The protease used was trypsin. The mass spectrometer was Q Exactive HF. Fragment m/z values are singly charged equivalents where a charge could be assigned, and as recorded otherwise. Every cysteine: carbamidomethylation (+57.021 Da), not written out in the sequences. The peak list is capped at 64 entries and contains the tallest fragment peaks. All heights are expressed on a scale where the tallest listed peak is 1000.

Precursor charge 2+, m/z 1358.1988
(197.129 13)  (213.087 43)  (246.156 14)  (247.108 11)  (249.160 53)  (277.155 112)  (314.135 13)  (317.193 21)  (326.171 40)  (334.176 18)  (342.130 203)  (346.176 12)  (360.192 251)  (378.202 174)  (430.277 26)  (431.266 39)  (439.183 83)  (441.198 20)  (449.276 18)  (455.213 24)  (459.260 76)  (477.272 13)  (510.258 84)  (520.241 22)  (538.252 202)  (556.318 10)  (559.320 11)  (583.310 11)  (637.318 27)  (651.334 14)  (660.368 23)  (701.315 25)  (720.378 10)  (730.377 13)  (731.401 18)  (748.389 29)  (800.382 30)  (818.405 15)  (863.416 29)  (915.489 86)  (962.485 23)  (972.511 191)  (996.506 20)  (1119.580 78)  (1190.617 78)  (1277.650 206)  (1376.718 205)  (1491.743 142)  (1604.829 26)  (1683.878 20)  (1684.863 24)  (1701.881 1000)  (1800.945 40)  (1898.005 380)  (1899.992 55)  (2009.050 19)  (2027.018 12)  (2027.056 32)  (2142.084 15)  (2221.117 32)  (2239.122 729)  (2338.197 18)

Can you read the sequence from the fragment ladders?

The precursor at m/z 1358.1988 with charge 2+ has a neutral mass of 2714.383 Da.

From the C-terminus, the y series, with water plus one proton (19.018) as its origin:
y2 246.156: +227.138 = perhaps A + R, or L/I + N, or Q + V (order unknown)
y3 317.193: +71.037 = A
y4 430.277: +113.084 = L/I
y5 559.320: +129.043 = E
y6 660.368: +101.048 = T
y7 731.401: +71.033 = A
y9 915.489: +184.088 = perhaps P + S (order unknown)
y10 972.511: +57.022 = G
y11 1119.580: +147.069 = F
y12 1190.617: +71.037 = A
y13 1277.650: +87.033 = S
y14 1376.718: +99.068 = V
y15 1491.743: +115.025 = D
y16 1604.829: +113.086 = L/I
y17 1701.881: +97.052 = P
y18 1800.945: +99.064 = V
y19 1898.005: +97.060 = P
y20 2027.056: +129.051 = E
y21 2142.084: +115.028 = D
y22 2239.122: +97.038 = P
y23 2338.197: +99.075 = V
The last y ion falls 377.19 short of MH+, which corresponds to unidentified residues

b series, read from the N-terminus, starting from a proton (1.007):
b2 277.155: +276.148 = perhaps L/I + Y (order unknown)
b3 378.202: +101.047 = T
b4 477.272: +99.070 = V

Together the steps give [276.148]TVPDEPVPLDVSAFG[184.088]ATELA[227.138], with each open stretch written as its mass. Leu and Ile weigh the same, so both are written L.

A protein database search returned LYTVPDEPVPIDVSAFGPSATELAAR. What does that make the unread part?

276.148: LY, 276.147 by calculation
184.088: PS, 184.085 by calculation
227.138: AR, 227.138 by calculation
The peptide's calculated mass is 2714.380 Da.

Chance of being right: 99%
Interpreted peaks: 1701.881 -> y(17), 2239.122 -> y(22), 1898.005 -> y(19), 360.192 -> b(3)-H2O, 1277.650 -> y(13), 1376.718 -> y(14), 342.130 -> int(PDE), 538.252 -> int(PDEPV), 972.511 -> y(10), 378.202 -> b(3), 1491.743 -> y(15), 277.155 -> b(2), 915.489 -> y(9), 439.183 -> int(PDEP), 1190.617 -> y(12), 1119.580 -> y(11), 459.260 -> b(4)-H2O, 249.160 -> a(2), 213.087 -> int(PD), 326.171 -> int(EPV), 1800.945 -> y(18), 2027.056 -> y(20), 2221.117 -> y(22)-H2O, 800.382 -> b(7)-H2O, 430.277 -> y(4), 1604.829 -> y(16), 1684.863 -> y(17)-NH3, 660.368 -> y(6), 317.193 -> y(3), 996.506 -> b(9)-H2O, 1683.878 -> y(17)-H2O, 441.198 -> int(VPDE), 2009.050 -> y(20)-H2O, 731.401 -> y(7), 449.276 -> a(4), 2338.197 -> y(23), 2142.084 -> y(21), 246.156 -> y(2), 197.129 -> int(VP), 477.272 -> b(4), 583.310 -> int(PIDVSA), 559.320 -> y(5), 556.318 -> b(5)-H2O